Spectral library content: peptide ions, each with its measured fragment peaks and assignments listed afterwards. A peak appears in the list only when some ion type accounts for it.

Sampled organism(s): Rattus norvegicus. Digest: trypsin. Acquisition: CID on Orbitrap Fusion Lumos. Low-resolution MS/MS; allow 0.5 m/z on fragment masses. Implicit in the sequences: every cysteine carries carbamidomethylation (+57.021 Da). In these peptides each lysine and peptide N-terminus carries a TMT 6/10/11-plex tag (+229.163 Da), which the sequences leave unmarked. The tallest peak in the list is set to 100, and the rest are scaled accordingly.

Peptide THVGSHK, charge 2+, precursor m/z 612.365
(331.26, 11) <b1>
(376.35, 9) <y1>
(447.29, 12) <y6 2+>
(468.24, 14) <b2>
(539.28, 12) <a3>
(567.30, 23) <b3>
(582.36, 6) <y3-H2O>
(600.34, 7) <y3>
(603.46, 100) <parent-H2O 2+>
(624.36, 6) <b4>
(657.40, 46) <y4>
(711.38, 8) <b5>
(756.47, 18) <y5>
(893.58, 16) <y6>
Est. probability: 98%

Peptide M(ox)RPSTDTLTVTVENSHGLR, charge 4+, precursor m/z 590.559
(345.21, 4) <y3>
(482.30, 4) <y4>
(506.78, 3) <y9 2+>
(556.34, 2) <y10 2+>
(569.27, 6) <y5>
(574.74, 100) <b8 2+>
(625.04, 10) <b9 2+>
(674.50, 10) <b10 2+>
(683.32, 8) <y6>
(684.26, 4) <y6 iso1>
(713.99, 3) <y13 2+>
(716.12, 15) <b11-H2O 2+>
(724.98, 13) <b11 2+>
(774.53, 4) <b12 2+>
(812.40, 8) <y7>
(813.37, 2) <y7 iso1>
(839.02, 5) <b13 2+>
(911.36, 2) <y8>
(1012.52, 3) <y9>
Est. probability: 99%

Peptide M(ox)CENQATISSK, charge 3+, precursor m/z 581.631
(376.24, 45) <y1>
(382.76, 4) <y5 2+>
(454.76, 19) <b5 2+>
(463.26, 33) <y2>
(464.26, 8) <y2 iso1>
(490.52, 26) <b6 2+>
(531.91, 45) <b7-H2O 2+>
(540.82, 26) <b7 2+>
(550.33, 100) <y3>
(551.35, 22) <y3 iso1>
(575.81, 71) <parent-H2O 3+>
(588.46, 61) <b8-H2O 2+>
(597.46, 30) <b8 2+>
(632.04, 23) <b9-H2O 2+>
(641.00, 58) <b9 2+>
(663.34, 12) <y4>
(664.39, 5) <y4 iso1>
(666.14, 4) <b3>
(764.38, 8) <y5>
(979.35, 5) <b6>
(1062.44, 11) <b7-H2O>
Est. probability: 99%

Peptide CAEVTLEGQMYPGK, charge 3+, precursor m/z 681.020
(265.78, 3) <y3 2+>
(376.30, 11) <y1>
(513.37, 10) <y3-NH3>
(514.36, 4) <y3-NH3 iso1>
(516.79, 20) <b7 2+>
(530.36, 87) <y3>
(531.38, 6) <y3 iso1>
(545.23, 8) <b8 2+>
(609.32, 20) <b9 2+>
(674.92, 50) <b10 2+>
(689.32, 8) <b4>
(693.39, 26) <y4>
(694.34, 3) <y4 iso1>
(756.40, 100) <b11 2+>
(790.32, 4) <b5>
(824.48, 9) <y5>
(903.47, 10) <b6>
(1032.54, 4) <b7>
(1348.66, 3) <b10>
Est. probability: 99%

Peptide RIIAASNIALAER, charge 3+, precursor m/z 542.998
(175.09, 12) <y1>
(375.16, 16) <y3>
(478.26, 64) <b7 2+>
(488.27, 25) <y4>
(534.98, 33) <b8 2+>
(537.18, 100) <parent-H2O 3+>
(559.28, 53) <y5>
(560.41, 19) <y5 iso1>
(570.47, 59) <b9 2+>
(618.07, 10) <b10-H2O 2+>
(627.02, 42) <b10 2+>
(662.60, 28) <b11 2+>
(672.35, 10) <y6>
(726.73, 32) <b12 2+>
(955.55, 13) <b7>
Est. probability: 98%